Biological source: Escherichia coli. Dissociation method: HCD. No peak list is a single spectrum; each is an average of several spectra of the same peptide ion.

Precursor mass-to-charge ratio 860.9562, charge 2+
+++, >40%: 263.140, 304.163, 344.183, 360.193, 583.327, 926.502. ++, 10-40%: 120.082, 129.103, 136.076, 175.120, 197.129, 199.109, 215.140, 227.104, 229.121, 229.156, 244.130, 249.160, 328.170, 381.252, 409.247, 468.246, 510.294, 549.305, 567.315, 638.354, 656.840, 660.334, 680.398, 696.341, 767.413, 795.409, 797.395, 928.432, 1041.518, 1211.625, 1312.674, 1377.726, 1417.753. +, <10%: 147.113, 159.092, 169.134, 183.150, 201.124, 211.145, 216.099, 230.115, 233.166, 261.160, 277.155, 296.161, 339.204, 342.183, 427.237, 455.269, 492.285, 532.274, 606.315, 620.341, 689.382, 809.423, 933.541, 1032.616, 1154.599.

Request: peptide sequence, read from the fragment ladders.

Precursor at m/z 860.9562 and 2+, hence neutral mass 1719.898 Da.

y series, C-terminal end first, starting from the mass of water plus a proton (19.018):
y1 175.120: +156.102 = R
y2 304.163: +129.043 = E
y4 532.274: +228.111 = possibly D + L/I, or E + V, or M + P
y5 660.334: +128.060 = Q
y6 797.395: +137.061 = H
y7 928.432: +131.037 = M
y8 1041.518: +113.086 = L/I
y9 1154.599: +113.081 = L/I
y10 1211.625: +57.026 = G
y11 1312.674: +101.049 = T
The whole peptide (MH+) lies 408.23 above the last y ion, matching residues left unassigned

The b-ion series, read from the N-terminus, with a start of 1.007 (one proton):
b? 296.161: +295.154 = residues left unassigned
b? 409.247: +113.086 = L/I
b? 510.294: +101.047 = T
b? 567.315: +57.021 = G
b? 680.398: +113.083 = L/I
b? 1417.753: +737.355 = residues left unassigned
MH+ - H2O - last b ion: 285.14 = possibly E + R, or V + W

Sequence with mass gaps: [gap 295.154]LTGLLMHQ[gap 228.111]ER. Leu and Ile weigh the same, so both are written L.

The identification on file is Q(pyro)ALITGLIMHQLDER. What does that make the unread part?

- Q(pyro)AL: calculated 295.153, observed 295.154
- LD: calculated 228.111, observed 228.111
Calculated mass 1719.898 Da; observed 1719.898 Da.

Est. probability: 0.99
Matched peaks: y1 (175.120) | b3 (296.161) | y2 (304.163) | a4 (381.252) | b4 (409.247) | b5-H2O (492.285) | b5 (510.294) | y4 (532.274) | b6-H2O (549.305) | b6 (567.315) | y10++ (606.315) | y11++ (656.840) | y5 (660.334) | b7 (680.398) | y6 (797.395) | y7 (928.432) | y8 (1041.518) | y9 (1154.599) | y10 (1211.625) | y11 (1312.674) | b13 (1417.753)